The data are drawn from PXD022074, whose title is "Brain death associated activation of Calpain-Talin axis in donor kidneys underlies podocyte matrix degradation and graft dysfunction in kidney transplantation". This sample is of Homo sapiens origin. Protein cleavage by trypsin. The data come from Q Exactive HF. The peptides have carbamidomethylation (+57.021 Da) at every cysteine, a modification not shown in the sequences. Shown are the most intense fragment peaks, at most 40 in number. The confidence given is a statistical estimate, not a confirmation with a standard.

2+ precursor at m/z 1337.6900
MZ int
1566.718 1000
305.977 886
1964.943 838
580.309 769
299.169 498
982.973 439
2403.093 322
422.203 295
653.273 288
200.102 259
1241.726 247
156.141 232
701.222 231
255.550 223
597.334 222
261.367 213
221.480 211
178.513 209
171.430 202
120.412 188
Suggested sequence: QAVLGAGLPISTPCTTINKVCASGMK
How sure: strong
PTMs: only the fixed ones | Molecular formula: C113H196N32O36S3 | Calculated monoisotopic mass: 2673.3652 Da | Matched intensity: 59% | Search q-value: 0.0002 | Organism: Homo sapiens
Fragment ions:
200.10 b2
299.17 b3
422.20 y4
580.31 b7-NH3
597.33 b7
653.27 y6
982.97 y18++
1566.72 y14
1964.94 y18